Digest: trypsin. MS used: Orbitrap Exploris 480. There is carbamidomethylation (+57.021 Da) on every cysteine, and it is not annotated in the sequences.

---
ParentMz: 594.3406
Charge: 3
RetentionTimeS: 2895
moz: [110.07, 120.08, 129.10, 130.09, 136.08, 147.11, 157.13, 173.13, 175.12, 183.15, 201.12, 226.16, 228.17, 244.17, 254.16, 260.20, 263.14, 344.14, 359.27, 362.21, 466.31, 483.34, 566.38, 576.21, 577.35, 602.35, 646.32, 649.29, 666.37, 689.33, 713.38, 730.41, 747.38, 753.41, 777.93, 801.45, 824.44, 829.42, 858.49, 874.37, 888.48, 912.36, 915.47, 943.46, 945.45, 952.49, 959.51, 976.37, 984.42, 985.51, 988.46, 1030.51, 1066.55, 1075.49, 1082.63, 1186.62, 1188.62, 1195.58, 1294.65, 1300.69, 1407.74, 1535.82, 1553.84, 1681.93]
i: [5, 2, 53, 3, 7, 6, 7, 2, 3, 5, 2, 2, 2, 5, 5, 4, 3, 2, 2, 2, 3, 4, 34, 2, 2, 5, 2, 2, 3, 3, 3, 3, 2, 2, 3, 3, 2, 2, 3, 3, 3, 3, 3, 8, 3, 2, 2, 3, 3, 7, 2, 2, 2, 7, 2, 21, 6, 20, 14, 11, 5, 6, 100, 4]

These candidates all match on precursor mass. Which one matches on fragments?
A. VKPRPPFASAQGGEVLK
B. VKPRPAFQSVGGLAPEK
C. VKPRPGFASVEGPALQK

Option A.

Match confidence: 0.99
Fragment annotation: 147.11 -> y1 +K; 260.20 -> y2 +L; 359.27 -> y3 +V; 602.35 -> y6 +GGE; 730.41 -> y7 +Q; 801.45 -> y8 +A; 888.48 -> y9 +S; 959.51 -> y10 +A; 1300.69 -> y13 +PPF; 1553.84 -> y15 +PR; 1681.93 -> y16 +K; 228.17 -> b2 +VK; 129.10 -> y1-18; 130.09 -> y1-17; 713.38 -> y7-17; 1186.62 -> y12-17; 226.16 -> internal-KP; 254.16 -> internal-PR; 666.37 -> internal-PRPPFA; 120.08 -> immonium F